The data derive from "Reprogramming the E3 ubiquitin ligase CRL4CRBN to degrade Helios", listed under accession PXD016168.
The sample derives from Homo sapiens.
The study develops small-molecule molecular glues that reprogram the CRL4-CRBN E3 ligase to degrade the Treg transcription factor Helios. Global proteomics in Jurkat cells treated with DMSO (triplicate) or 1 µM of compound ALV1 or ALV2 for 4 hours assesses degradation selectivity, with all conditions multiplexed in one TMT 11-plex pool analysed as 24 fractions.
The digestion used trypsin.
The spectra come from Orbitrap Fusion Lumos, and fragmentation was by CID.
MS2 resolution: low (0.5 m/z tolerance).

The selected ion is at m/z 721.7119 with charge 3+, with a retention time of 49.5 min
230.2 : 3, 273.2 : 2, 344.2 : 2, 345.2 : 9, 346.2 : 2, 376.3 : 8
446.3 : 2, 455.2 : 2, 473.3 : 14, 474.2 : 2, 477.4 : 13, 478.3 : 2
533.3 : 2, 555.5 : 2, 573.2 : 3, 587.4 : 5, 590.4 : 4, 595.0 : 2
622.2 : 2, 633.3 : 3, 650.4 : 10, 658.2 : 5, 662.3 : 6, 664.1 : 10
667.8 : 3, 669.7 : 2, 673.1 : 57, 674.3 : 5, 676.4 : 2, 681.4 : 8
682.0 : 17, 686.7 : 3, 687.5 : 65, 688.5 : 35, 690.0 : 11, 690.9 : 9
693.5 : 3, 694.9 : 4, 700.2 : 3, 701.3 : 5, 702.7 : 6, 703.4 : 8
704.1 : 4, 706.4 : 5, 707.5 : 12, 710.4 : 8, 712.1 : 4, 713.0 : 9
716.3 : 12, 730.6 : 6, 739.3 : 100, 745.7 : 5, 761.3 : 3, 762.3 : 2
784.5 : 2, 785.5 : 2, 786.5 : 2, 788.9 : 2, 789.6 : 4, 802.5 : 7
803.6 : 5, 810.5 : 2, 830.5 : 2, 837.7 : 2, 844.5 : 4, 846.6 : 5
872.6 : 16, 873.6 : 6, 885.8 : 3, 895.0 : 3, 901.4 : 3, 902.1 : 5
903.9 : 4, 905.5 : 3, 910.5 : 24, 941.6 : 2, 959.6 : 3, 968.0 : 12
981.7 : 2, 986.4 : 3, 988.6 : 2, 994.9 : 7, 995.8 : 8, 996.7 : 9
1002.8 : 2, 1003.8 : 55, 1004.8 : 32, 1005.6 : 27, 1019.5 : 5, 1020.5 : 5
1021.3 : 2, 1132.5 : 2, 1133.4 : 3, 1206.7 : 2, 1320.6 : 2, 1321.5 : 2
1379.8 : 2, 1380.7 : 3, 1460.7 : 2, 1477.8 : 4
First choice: [TMT6plex]-DQNSSGSNWRDPITK[TMT6plex] (99%)
Modified residues: a TMT 6/10/11-plex tag on the N-terminus and a TMT 6/10/11-plex tag on K15
Matched intensity: 35%
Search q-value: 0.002
Protein: Pre-mRNA-splicing factor CWC22 homolog (CWC22, Q9HCG8)
Taxon: Homo sapiens
Measured neutral mass: 2162.114 Da
Order not fixed by the main ion series: G6-S7, W9-R10
Fragment annotation: 345.2 b1, 376.3 y1, 455.2 b2-H2O, 473.3 b2, 474.2 b2 isotope, 477.4 y2, 478.3 y2 isotope, 587.4 b3, 590.4 y3, 681.4 b10++, 687.5 y4, 688.5 y4 isotope, 739.3 b11++, 761.3 b5, 762.3 b5 isotope, 785.5 y5-NH3, 802.5 y5, 905.5 b7, 941.6 y6-NH3, 1019.5 b8